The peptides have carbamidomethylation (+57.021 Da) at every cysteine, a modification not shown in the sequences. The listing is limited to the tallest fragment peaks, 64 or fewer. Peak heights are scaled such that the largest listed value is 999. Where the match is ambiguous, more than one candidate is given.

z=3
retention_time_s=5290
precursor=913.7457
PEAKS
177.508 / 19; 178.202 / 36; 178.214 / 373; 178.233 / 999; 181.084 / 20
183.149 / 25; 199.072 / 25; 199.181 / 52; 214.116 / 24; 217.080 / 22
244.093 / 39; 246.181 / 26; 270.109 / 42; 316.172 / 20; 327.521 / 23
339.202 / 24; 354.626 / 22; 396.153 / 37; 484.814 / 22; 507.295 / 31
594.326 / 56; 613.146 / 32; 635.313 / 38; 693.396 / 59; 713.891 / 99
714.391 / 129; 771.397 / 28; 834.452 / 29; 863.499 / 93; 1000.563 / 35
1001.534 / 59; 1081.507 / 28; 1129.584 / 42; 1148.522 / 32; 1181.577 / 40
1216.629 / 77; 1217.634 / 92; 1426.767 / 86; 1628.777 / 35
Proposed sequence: ESAGSFCNEESDPISEHAVVSNFVK
ID confidence: 0.90
Not ruled out: none in contention
Modified residues: only the fixed ones
Calculated mass: 2738.2130 Da
Explained intensity: 33%
Bonds covered: 11 of 24
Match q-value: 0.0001
Order taken from the database: E1-S2, A3-S11, P13-I14, A18-V19, N22-F23, V24-K25
Peak assignments:
| m/z | ion |
|---|---|
| 246.181 | y2 +VK |
| 507.295 | y4 +NF |
| 594.326 | y5 +S |
| 693.396 | y6 +V |
| 863.499 | y8 +AV |
| 1000.563 | y9 +H |
| 1129.584 | y10 +E |
| 1216.629 | y11 +S |
| 1426.767 | y13 +PI |
| 713.891 | y13²⁺ |
| 771.397 | y14²⁺ +D |
| 217.080 | b2 +ES |
| 199.072 | b2-H2O |
| 270.109 | b3-H2O |
| 635.313 | int. PISEHA |
| 714.391 | y13²⁺+i |
| 1217.634 | y11+i |

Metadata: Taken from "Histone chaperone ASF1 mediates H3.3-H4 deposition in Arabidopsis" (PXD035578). Sample source (organism): Arabidopsis thaliana. The sample: strain: Col-0; method: IP-MS, 140 min gradient, Orbitrap. The digesting enzyme was trypsin. Fragmentation type: HCD.